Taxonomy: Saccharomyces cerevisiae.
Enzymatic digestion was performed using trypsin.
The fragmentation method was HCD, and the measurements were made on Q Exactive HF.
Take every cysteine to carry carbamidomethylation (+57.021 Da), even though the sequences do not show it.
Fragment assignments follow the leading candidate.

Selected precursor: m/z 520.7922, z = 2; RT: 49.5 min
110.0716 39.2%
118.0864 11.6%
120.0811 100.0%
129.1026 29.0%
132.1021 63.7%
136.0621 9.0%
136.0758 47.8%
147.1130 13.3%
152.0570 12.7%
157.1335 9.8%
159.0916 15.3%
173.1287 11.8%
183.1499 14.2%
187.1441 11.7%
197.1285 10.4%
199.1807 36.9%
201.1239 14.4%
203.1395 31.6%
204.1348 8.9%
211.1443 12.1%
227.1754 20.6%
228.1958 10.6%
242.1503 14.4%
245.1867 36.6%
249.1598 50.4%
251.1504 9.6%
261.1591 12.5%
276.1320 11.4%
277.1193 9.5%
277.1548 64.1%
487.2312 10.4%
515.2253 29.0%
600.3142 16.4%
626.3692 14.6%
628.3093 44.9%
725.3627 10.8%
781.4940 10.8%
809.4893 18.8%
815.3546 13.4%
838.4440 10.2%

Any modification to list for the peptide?
No modifications to list.

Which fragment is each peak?
110.0716: imm(H); 120.0811: imm(F); 132.1021: y1; 203.1395: y2; 487.2312: a4; 515.2253: b4; 600.3142: a5; 628.3093: b5; 725.3627: b6; 838.4440: b7

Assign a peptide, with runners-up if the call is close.
FTEHIPLAL 0.99

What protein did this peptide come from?
Nucleolar complex protein 14 (NOP14, Q99207), residues 694 to 702.

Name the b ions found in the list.
b4, b5, b6 and b7.

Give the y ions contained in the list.
y1 and y2.

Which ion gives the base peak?
At m/z 120.0811 the ion is imm(F), which denotes the immonium ion of phenylalanine.